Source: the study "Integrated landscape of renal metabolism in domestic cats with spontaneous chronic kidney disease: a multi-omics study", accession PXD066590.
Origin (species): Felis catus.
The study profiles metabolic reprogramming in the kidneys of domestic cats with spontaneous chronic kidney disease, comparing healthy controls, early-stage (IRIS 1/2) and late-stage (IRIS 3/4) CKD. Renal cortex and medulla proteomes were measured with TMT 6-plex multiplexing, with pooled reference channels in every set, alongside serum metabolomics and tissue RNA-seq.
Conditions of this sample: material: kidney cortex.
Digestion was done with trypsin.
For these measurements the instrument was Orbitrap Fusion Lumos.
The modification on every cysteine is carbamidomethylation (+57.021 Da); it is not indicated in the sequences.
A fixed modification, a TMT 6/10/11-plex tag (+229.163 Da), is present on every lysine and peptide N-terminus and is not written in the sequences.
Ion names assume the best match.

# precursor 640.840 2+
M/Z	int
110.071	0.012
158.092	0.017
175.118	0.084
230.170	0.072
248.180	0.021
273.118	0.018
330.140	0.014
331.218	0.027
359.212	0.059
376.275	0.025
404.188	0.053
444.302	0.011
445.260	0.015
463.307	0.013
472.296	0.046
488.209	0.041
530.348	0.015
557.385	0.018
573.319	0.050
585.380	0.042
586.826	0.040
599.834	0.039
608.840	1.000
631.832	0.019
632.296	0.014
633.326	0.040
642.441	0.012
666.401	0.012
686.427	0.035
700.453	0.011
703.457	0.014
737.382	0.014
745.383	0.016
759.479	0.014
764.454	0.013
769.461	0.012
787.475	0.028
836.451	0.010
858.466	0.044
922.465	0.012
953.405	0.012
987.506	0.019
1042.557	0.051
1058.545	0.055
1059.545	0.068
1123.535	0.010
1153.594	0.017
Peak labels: 175.118 y1 +R; 922.465 y8; 359.212 b1 +E; 472.296 b2 +L; 585.380 b3 +L; 686.427 b4 +T; 787.475 b5 +T; 158.092 y1-NH3; 273.118 y2-NH3; 330.140 y3-NH3; 632.296 y6-CH4SO; 745.383 y7-CH4SO; 858.466 y8-CH4SO; 769.461 b5-H2O; 1042.557 b8-CH4SO; 331.218 a1; 444.302 a2; 557.385 a3; 759.479 a5; 608.840 precursor-CH4SO++; 631.832 precursor-H2O++; 230.170 cleaved tag
Sequence: ELLTTM(+15.99)GDR
Assignment confidence: 0.99
Other possibilities: none in contention
Monoisotopic mass: 1279.6645 Da
Bond coverage: 6 of 8